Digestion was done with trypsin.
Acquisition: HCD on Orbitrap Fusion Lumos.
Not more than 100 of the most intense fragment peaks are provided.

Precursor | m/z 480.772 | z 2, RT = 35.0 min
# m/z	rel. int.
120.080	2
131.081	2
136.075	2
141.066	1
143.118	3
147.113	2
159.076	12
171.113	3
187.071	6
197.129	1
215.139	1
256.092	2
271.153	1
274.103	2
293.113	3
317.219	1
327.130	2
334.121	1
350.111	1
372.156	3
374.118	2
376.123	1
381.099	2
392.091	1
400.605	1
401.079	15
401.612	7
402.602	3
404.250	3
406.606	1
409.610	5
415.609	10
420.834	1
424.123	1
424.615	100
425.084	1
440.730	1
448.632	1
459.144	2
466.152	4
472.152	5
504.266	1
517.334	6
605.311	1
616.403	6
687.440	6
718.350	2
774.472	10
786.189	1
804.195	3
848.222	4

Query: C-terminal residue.
K (lysine).

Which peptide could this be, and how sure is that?
- DASAVLSGIK - very strong, 99%

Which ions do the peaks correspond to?
147.113 is y1, 159.076 is a2, 187.071 is b2, 256.092 is b3-H2O, 274.103 is b3, 317.219 is y3, 327.130 is b4-H2O, 404.250 is y4, 517.334 is y5, 616.403 is y6, 687.440 is y7, 774.472 is y8